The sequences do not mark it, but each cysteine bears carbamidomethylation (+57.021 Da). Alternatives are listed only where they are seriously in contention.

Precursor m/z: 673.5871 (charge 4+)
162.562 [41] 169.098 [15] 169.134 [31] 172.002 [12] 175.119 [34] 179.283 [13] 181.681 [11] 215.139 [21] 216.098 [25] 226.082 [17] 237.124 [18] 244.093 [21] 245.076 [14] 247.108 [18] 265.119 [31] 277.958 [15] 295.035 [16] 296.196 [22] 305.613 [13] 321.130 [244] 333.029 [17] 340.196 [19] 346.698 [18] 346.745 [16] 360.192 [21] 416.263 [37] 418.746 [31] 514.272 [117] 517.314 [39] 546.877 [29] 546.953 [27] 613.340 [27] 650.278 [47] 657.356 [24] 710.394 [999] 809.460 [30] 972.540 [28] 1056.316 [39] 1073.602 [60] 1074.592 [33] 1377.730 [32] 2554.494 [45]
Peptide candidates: {"NEDEDSPNKLYTLVTYVPVTTHR": "very likely, 90%"}
Calculated monoisotopic mass: 2690.3188 Da
Mass error: +0.2 ppm
Share of listed intensity explained: 61%
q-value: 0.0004
Protein: Large ribosomal subunit protein eL31 (LOC113109216, A0A6P6Q5H4)
Measured neutral mass: 2690.319 Da
Peak labels: y1 at 175.12; int. TL at 215.14; a2 at 216.10; b2-H2O at 226.08; int. YT-CO at 237.12; b2 at 244.09; int. ED at 245.08; int. YT-H2O at 247.11; int. YT at 265.12; int. VPV at 296.20; int. PNK at 340.20; y6-H2O²⁺ at 346.70; int. YVP at 360.19; y4 at 514.27; y5 at 613.34; y6 at 710.39; y7 at 809.46

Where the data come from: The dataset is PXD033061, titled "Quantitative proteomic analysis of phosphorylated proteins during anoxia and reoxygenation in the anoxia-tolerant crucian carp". organism=Carassius carassius. Conditions of this sample: material: brain; extract: phosphopeptides (TiO2 enrichment). For digestion, trypsin was used. The instrument in this experiment was Q Exactive.